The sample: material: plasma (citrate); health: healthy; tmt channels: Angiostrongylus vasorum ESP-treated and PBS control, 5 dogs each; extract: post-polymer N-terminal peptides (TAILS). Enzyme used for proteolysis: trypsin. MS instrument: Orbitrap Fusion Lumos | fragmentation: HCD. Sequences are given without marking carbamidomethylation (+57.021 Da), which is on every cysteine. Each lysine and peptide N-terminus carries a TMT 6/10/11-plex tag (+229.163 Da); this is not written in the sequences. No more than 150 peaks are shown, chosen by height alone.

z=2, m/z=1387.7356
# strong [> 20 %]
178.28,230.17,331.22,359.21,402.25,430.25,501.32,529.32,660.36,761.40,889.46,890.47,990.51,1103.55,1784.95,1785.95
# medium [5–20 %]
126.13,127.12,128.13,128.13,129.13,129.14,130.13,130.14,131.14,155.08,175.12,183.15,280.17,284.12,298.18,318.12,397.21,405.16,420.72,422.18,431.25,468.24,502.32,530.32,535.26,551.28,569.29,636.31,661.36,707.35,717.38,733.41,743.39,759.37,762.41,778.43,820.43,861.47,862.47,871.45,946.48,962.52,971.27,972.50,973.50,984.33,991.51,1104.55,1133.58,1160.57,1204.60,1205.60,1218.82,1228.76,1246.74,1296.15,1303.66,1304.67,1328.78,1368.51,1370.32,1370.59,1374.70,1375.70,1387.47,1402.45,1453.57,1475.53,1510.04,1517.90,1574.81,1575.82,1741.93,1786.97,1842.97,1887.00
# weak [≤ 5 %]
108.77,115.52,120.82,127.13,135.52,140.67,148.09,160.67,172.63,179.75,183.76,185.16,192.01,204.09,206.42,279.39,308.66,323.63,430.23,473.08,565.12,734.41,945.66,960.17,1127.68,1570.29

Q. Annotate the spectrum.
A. 175.12 [y1 +R], 422.18 [y3 +SC], 535.26 [y4 +I], 636.31 [y5 +T], 707.35 [y6 +A], 820.43 [y7 +L], 1103.55 [y10 +PGE], 1204.60 [y11 +T], 1303.66 [y12 +V], 1374.70 [y13 +A], 1574.81 [y15 +SL], 1784.95 [y17 +PL], 359.21 [b1 +E], 430.25 [b2 +A], 529.32 [b3 +V], 660.36 [b4 +M], 761.40 [b5 +T], 889.46 [b6 +Q], 990.51 [b7 +T], 318.12 [y2-NH3], 405.16 [y3-NH3], 743.39 [b5-H2O], 871.45 [b6-H2O], 972.50 [b7-H2O], 331.22 [a1], 402.25 [a2], 501.32 [a3], 733.41 [a5], 861.47 [a6], 962.52 [a7], 155.08 [int. PG], 280.17 [int. PLS-H2O], 284.12 [int. PGE], 298.18 [int. PLS], 397.21 [int. PGEL], 468.24 [int. PGELA], 569.29 [int. PGELAT], 230.17 [intact tag], 126.13 [reporter], 127.12 [reporter], 127.13 [reporter], 128.13 [reporter], 128.13 [reporter], 129.13 [reporter], 129.14 [reporter], 130.13 [reporter], 130.14 [reporter], 131.14 [reporter], 431.25 [b2 M+1], 502.32 [a3 M+1], 530.32 [b3 M+1], 661.36 [b4 M+1], 734.41 [a5 M+1], 762.41 [b5 M+1], 862.47 [a6 M+1], 890.47 [b6 M+1], 973.50 [b7-H2O M+1], 991.51 [b7 M+1], 1104.55 [y10 M+1], 1205.60 [y11 M+1], 1304.67 [y12 M+1], 1375.70 [y13 M+1], 1575.82 [y15 M+1], 1785.95 [y17 M+1]

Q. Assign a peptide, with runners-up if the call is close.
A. EAVMTQTPLSLAVTPGELATISCR
Conf.: 99%

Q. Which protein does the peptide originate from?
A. Ig-like domain-containing protein (A0A8C0SLK7, Canis lupus), residues 21 to 44; it is shared, with other genes numbering 2.